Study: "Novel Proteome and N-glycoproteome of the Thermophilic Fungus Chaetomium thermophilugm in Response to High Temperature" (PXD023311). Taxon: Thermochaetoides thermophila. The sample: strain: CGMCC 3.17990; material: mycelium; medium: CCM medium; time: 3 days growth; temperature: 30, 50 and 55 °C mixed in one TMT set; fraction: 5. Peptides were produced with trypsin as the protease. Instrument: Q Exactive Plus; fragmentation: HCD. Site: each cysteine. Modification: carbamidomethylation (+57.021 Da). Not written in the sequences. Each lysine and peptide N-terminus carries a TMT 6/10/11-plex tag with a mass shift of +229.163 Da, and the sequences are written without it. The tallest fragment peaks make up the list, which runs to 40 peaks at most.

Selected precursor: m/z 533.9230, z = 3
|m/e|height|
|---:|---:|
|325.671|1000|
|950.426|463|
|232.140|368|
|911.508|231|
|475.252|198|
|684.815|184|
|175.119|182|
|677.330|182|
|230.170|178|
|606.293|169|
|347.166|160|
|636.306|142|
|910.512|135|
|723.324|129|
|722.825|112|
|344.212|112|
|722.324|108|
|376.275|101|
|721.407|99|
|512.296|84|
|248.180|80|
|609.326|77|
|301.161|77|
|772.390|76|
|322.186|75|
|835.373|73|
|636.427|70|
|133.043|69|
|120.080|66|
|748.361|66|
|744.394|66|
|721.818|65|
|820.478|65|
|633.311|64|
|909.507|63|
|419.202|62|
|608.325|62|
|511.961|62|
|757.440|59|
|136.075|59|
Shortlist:
- NMMAASDFRN(+0.98)GR, 99%
Monoisotopic mass: 1598.7496 Da
Mass error: -1.5 ppm
Matched intensity: 62%
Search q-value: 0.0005
From protein: Tubulin beta chain (CTHT_0041050, G0SA54)
Position in protein: 298-309
Precursor neutral mass: 1598.747 Da
Order taken from the database: S6-D7, F8-R9
Marked peaks: y5^2 = 325.671, b7 = 950.426, y2 = 232.140, b2 = 475.252, b10^2 = 684.815, y1 = 175.119, b4 = 677.330, tag ion = 230.170, b3 = 606.293, y3 = 347.166, b1 = 344.212, y7-NH3 = 835.373, immonium F = 120.080, b5 = 748.361, y5-NH3 = 633.311, internal DFR = 419.202